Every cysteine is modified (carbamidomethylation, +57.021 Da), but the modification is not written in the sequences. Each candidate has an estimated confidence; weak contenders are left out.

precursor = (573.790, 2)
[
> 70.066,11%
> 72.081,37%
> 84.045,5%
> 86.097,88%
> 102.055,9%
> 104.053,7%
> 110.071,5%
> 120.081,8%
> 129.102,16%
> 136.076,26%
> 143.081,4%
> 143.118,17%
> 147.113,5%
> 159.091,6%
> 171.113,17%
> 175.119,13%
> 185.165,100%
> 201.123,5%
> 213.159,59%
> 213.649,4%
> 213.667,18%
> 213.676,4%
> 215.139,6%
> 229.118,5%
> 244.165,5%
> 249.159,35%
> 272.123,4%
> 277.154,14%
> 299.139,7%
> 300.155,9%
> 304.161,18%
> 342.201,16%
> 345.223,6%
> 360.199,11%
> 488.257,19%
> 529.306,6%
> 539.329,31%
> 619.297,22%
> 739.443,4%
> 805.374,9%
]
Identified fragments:
y1 +R: 175.119
y3 +NA: 360.199
y4 +Q: 488.257
y5 +M: 619.297
y6 +W: 805.374
b2 +LV: 213.159
b3 +E: 342.201
a2: 185.165
internal-VE-CO: 201.123
internal-VE: 229.118
immonium V: 72.081
immonium E-H2O: 84.045
immonium L/I: 86.097
immonium E: 102.055
immonium M: 104.053
immonium W: 159.091
Match: LVEWMQNAR
Estimated confidence: 99%
Mods: none
Matched intensity: 59%
Cleavages seen: 6 of 8
Protein: methionine--tRNA ligase (CNAG_01305, J9VK45)
Residues: 230-238
Neutral mass: 1145.565 Da

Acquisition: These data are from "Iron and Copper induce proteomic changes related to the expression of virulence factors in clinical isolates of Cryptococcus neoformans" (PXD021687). organism=Cryptococcus neoformans VNI. The sample: strain: clinical isolate 2807 (VNI); material: cytoplasmic protein extract of yeast cells; medium: minimal medium. The digesting enzyme was trypsin. Data were collected on Q Exactive HF.